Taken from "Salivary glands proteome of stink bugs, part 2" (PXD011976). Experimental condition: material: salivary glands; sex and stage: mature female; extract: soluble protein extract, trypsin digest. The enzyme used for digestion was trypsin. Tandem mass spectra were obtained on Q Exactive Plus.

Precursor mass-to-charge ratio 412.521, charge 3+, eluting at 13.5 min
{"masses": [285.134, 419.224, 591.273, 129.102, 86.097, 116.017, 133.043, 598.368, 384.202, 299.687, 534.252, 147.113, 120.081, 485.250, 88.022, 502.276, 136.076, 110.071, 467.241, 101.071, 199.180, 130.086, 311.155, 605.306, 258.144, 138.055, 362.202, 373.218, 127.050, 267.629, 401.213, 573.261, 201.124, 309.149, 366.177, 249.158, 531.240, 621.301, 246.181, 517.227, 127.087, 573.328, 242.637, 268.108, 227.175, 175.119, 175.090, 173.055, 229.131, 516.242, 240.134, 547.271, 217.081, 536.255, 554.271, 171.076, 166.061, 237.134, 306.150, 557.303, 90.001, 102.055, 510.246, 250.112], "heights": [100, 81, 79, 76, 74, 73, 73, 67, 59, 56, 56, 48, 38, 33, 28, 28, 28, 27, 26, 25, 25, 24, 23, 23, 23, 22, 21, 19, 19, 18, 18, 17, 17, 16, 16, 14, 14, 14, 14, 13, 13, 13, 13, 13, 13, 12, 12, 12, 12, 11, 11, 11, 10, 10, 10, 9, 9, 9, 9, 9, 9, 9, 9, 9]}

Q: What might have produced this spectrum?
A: FHVTC[Carbamidomethyl]GN[Deamidated]GSQK (confidence 99%)

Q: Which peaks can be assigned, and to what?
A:
101.07  imm. Q
110.07  imm. H
120.08  imm. F
129.10  y1-18
130.09  y1-17
133.04  imm. C(cam)
147.11  y1
173.06  internal-GN[Deamidated]
201.12  internal-VT
237.13  internal-HV
258.14  y2-17
267.63  y5^2
285.13  b2
362.20  y3
384.20  b3
401.21  y4-18
419.22  y4
467.24  b4-18
485.25  b4
516.24  y5-18
517.23  y5-17
534.25  y5
573.26  y6-18
591.27  y6

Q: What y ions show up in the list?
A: y1, y3, y4, y5 and y6.

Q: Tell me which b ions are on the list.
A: b2, b3 and b4.

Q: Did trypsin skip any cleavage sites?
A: None present.